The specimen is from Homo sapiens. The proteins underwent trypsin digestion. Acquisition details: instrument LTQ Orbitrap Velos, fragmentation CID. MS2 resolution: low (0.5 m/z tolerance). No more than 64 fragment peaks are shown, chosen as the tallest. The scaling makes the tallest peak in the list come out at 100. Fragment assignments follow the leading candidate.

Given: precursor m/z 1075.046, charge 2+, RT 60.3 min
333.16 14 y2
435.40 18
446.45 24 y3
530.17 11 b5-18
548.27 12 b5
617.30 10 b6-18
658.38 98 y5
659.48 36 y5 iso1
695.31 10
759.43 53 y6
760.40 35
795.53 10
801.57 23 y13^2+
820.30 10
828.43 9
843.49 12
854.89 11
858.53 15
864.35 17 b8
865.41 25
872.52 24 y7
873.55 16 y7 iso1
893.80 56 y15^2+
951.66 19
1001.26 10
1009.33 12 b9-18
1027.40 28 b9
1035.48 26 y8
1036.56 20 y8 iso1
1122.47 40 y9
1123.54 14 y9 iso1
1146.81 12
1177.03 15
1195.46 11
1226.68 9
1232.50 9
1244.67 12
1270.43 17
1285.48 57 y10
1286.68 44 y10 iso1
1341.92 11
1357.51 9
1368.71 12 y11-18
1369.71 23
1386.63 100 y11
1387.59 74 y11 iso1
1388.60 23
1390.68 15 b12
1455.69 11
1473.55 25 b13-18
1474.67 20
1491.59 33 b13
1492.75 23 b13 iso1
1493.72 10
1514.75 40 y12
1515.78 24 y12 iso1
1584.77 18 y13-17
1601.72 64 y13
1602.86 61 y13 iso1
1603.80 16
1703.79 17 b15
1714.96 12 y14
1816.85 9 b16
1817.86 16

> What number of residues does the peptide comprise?
It has 18 residues.

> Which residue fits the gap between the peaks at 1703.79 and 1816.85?
A residue mass of 113.08, that of leucine or isoleucine (L/I), matches the observed gap of 113.06.

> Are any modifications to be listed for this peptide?
No, none.

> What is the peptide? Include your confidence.
TFDAISKTYSYLTPDLWK (prob. 0.99)

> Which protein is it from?
Small ribosomal subunit protein uS5 (RPS2, P15880), residues 240 to 257.

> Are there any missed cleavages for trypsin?
No cut occurred after K7, so the count is 1.

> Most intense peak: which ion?
m/z 1386.63 is y11: the last 11 residues (TYSYLTPDLWK), charge 1+.

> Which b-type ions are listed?
b5, b8, b9, b12, b13, b15 and b16.